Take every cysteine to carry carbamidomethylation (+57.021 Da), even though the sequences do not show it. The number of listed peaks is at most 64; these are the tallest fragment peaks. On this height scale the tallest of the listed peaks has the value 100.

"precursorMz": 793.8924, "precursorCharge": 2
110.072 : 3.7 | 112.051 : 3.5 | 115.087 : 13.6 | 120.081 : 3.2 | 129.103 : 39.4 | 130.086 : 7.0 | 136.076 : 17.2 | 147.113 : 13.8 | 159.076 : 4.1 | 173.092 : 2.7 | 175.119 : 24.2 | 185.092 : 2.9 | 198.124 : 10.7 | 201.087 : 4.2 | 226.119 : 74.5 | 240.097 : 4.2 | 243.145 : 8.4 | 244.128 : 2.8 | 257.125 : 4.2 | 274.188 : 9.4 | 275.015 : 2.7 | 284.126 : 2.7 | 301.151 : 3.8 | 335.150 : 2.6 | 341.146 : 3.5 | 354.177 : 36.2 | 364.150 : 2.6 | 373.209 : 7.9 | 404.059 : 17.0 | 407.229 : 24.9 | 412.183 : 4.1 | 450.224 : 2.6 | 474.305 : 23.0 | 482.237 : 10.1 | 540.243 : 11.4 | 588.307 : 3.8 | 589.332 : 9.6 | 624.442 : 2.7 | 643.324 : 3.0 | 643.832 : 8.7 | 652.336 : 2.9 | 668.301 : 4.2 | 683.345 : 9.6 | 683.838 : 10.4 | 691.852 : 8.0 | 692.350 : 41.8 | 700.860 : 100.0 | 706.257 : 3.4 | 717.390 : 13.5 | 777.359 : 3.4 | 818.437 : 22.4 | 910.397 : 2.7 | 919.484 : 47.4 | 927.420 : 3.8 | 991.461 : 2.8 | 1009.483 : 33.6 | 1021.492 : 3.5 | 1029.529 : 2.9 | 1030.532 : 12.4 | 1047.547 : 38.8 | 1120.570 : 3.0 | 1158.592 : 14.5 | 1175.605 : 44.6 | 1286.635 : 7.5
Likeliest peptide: ADPQQQTTQDSIVR (0.99)
Mods: none | Elemental formula: C64H107N21O26 | Monoisotopic mass: 1585.7696 Da | Precursor mass error: +0.4 ppm | Bond coverage: 11 of 13 | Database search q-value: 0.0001 | From protein: Dynein heavy chain (GL50803_0094440, A0A644F4K5) | Residues: 3602-3615 | Species: Giardia intestinalis | Residues whose order the peaks leave open: A1-D2, S11-I12
Explained peaks: a2 = 159.076, y1 = 175.119, PQ-CO internal = 198.124, PQ internal = 226.119, QQ internal = 257.125, y2 = 274.188, b3 = 284.126, DPQ internal = 341.146, PQQ internal = 354.177, b4 = 412.183, y4 = 474.305, PQQQ internal = 482.237, b5 = 540.243, y10(2+) = 588.307, y5 = 589.332, y11-H2O(2+) = 643.324, y11(2+) = 652.336, b6 = 668.301, y12-H2O(2+) = 691.852, y12-NH3(2+) = 692.350, y12(2+) = 700.860, y6 = 717.390, y7 = 818.437, y8 = 919.484, y9-H2O = 1029.529, y9 = 1047.547, y10 = 1175.605, y11-NH3 = 1286.635

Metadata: Taxon: Giardia lamblia ATCC 50803. Experimental condition: material: trophozoite cells; medium: TYI-S-33; strain: WB-C6; genotype: parental, metronidazole sensitive. Proteins were digested with trypsin. Recorded with HCD fragmentation (instrument: Q Exactive Plus).